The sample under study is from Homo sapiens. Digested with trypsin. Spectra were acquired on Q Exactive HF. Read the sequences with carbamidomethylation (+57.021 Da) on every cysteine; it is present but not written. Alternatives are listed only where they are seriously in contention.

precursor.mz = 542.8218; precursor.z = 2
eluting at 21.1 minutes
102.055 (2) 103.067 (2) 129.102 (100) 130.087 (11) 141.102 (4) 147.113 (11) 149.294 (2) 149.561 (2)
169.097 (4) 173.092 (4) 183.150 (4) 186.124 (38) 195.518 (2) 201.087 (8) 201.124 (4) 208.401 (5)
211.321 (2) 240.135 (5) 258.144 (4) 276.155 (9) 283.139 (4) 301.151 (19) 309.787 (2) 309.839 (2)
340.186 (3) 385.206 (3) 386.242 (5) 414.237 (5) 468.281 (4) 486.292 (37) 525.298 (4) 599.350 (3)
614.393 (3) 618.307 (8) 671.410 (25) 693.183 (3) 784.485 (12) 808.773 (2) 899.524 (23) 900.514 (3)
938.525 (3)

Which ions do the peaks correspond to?
* 147.113 = y(1) +K
* 276.155 = y(2) +E
* 486.292 = y(4) +PI
* 614.393 = y(5) +K
* 671.410 = y(6) +G
* 784.485 = y(7) +I
* 899.524 = y(8) +D
* 186.124 = b(2) +GK
* 301.151 = b(3) +D
* 414.237 = b(4) +I
* 599.350 = b(6) +GK
* 938.525 = b(9) +PIE
* 129.102 = y(1)-H2O
* 130.087 = y(1)-NH3
* 258.144 = y(2)-H2O
* 468.281 = y(4)-H2O
* 169.097 = b(2)-NH3
* 283.139 = b(3)-H2O
* 386.242 = a(4)
* 340.186 = int PIE
* 102.055 = Imm-E

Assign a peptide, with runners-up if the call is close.
  GKDIGKPIEK (confidence 0.99)

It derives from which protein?
Endothelial differentiation-related factor 1 (EDF1, O60869), residues 134 to 143.